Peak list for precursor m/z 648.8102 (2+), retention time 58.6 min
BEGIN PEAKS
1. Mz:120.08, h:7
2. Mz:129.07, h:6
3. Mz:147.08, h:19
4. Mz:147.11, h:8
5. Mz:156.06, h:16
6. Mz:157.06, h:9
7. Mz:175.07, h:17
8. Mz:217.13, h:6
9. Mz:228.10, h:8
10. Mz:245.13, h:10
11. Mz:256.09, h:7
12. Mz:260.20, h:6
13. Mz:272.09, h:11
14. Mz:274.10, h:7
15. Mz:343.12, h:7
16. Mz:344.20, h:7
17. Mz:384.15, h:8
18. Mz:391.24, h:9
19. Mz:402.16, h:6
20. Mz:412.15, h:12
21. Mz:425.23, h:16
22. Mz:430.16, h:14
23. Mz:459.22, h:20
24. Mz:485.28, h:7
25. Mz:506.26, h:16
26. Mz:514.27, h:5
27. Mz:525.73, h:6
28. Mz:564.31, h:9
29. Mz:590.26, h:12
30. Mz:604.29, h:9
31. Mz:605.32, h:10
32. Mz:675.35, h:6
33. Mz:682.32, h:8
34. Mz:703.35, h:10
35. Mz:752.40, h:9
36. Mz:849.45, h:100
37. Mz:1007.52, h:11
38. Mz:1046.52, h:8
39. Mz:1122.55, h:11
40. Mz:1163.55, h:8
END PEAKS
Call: SSDGTPFVDMLK (firm)
Chemical formula: C56H89N13O20S | Calculated mass: 1295.6068 Da | Share of listed intensity explained: 71% | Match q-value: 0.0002 | Protein match: Fructose-bisphosphate aldolase 6, cytosolic (FBA6, Q9SJQ9) | Residues whose order the peaks leave open: G4-T5, F7-V8
Marked peaks: 147.11: y1, 260.20: y2, 391.24: y3, 506.26: y4, 752.40: y6, 849.45: y7, 425.23: y7(2+), 1007.52: y9, 1122.55: y10, 175.07: b2, 157.06: b2-H2O, 272.09: b3-H2O, 430.16: b5-H2O, 147.08: a2, 217.13: int(PF-CO), 245.13: int(PF), 256.09: int(DGT-H2O), 274.10: int(DGT), 344.20: int(PFV), 459.22: int(PFVD), 590.26: int(PFVDM), 703.35: int(PFVDML), 120.08: imm(F)

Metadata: Species of origin: Arabidopsis thaliana. enzyme=trypsin. Data were collected with HCD fragmentation on Orbitrap Eclipse.